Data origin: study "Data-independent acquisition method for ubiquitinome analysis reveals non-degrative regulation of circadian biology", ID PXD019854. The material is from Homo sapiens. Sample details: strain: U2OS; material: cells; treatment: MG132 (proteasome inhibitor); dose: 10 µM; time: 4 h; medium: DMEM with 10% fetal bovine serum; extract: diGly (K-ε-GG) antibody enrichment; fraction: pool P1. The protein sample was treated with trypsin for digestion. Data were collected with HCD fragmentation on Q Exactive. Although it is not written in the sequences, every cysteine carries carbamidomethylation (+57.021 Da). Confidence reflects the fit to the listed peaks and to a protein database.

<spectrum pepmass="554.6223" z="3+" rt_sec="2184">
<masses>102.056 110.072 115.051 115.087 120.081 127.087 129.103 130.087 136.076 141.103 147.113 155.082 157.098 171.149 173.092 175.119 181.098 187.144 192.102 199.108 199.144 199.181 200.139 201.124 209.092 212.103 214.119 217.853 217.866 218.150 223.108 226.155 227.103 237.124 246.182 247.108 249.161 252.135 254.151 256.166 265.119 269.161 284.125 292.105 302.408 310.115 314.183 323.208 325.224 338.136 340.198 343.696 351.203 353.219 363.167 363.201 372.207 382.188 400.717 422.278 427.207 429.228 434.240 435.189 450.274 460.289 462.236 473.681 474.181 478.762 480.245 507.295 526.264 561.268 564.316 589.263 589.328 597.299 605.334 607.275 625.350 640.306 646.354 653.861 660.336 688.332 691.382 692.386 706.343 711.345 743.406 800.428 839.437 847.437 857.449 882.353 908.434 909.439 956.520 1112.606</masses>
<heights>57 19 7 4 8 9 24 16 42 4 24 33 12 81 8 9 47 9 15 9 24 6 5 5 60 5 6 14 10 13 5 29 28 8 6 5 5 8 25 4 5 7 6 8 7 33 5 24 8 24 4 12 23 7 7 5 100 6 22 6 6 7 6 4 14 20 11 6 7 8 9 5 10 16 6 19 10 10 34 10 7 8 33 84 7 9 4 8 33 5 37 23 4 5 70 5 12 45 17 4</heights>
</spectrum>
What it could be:
  EPEPPGVVGGPGEK(gg)AK (secure)
Theoretical neutral mass: 1660.8420 Da | Precursor mass error: +1.8 ppm | Explained intensity: 67% | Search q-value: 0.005 | Protein's organism: Homo sapiens | Precursor neutral mass: 1660.845 Da | Order not shown by the fragments: E1-P2
Interpreted peaks: [(102.056, "a(1)"), (115.051, "internal-GG"), (127.087, "internal-PG-CO"), (129.103, "y(1)-H2O"), (130.087, "y(1)-NH3"), (147.113, "y(1)"), (155.082, "internal-PG"), (157.098, "internal-GV"), (171.149, "internal-VV-CO"), (199.108, "a(2)"), (199.144, "internal-VV"), (200.139, "y(2)-H2O"), (201.124, "y(2)-NH3"), (209.092, "b(2)-H2O"), (212.103, "internal-GGP"), (214.119, "internal-VGG"), (218.150, "y(2)"), (227.103, "b(2)"), (252.135, "internal-PPG"), (254.151, "internal-PGV"), (256.166, "internal-GVV"), (284.125, "internal-PGE"), (314.183, "internal-K(gg)A"), (338.136, "b(3)-H2O"), (351.203, "internal-PPGV"), (353.219, "internal-PGVV"), (363.201, "y(6)-H2O++"), (372.207, "y(6)++"), (400.717, "y(7)++"), (429.228, "y(8)++"), (435.189, "b(4)-H2O"), (450.274, "internal-PPGVV"), (460.289, "y(3)"), (478.762, "y(9)++"), (507.295, "internal-PPGVVG"), (526.264, "internal-PGEK(gg)"), (589.263, "b(6)-H2O"), (589.328, "y(4)"), (597.299, "internal-PGEK(gg)A"), (605.334, "y(12)++"), (607.275, "b(6)"), (646.354, "y(5)"), (653.861, "y(13)++"), (688.332, "b(7)-H2O"), (706.343, "b(7)"), (743.406, "y(6)"), (800.428, "y(7)"), (839.437, "y(8)-H2O"), (857.449, "y(8)"), (956.520, "y(9)"), (1112.606, "y(11)")]